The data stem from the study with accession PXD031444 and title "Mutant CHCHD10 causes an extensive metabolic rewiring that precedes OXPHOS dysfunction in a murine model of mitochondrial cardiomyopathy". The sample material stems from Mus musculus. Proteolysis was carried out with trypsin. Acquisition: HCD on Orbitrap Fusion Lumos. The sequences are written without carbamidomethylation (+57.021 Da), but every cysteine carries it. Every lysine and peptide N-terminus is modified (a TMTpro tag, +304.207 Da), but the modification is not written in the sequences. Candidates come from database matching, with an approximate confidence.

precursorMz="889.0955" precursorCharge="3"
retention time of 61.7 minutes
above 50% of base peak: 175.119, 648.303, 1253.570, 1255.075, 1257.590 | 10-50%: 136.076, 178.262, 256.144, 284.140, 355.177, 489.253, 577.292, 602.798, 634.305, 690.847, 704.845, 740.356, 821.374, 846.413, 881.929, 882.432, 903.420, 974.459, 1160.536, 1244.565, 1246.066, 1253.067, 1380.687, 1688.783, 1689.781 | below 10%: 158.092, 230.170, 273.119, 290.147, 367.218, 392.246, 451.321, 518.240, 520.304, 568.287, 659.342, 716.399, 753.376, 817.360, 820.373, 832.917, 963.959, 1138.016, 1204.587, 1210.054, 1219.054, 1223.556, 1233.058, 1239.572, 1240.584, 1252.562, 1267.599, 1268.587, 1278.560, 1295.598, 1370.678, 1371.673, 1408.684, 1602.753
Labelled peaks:
175.119,y1 +R
290.147,y2 +D
577.292,y5 +STV
740.356,y6 +Y
903.420,y7 +Y
974.459,y8 +A
1160.536,y9 +W
1257.590,y10 +P
1370.678,y11 +I
1688.783,y14 +SAC
392.246,b1 +S
520.304,b3 +GA
367.218,b5^2+ +GR
489.253,b7^2+ +ED
568.287,b9^2+ +SA
1295.598,b10 +C
648.303,b10^2+
1408.684,b11 +I
704.845,b11^2+
753.376,b12^2+ +P
846.413,b13^2+ +W
881.929,b14^2+ +A
158.092,y1-17
273.119,y2-17
1239.572,y10-18
716.399,b5-17
1278.560,b10-17
1267.599,a10
1380.687,a11
256.144,internal PW-28
284.140,internal PW
355.177,internal PWA
518.240,internal PWAY
136.076,imm Y
882.432,b14^2+ isotope
1240.584,y10-18 isotope
1371.673,y11 isotope
1689.781,y14 isotope
Top hit: SGAGREDSACIPWAYYSTVDR
Confidence: 0.99
Lower-ranked matches: none
Molecular formula: C109[13C]7H174N30[15N]2O38S
Explained intensity: 61%
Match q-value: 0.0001
From protein: Ceruloplasmin (Cp, Q61147)
Protein positions: 860-880
Neutral mass: 2664.265 Da
Stretches of unproven order: G2-A3, G4-R5, E6-D7, S8-A9, S17-V19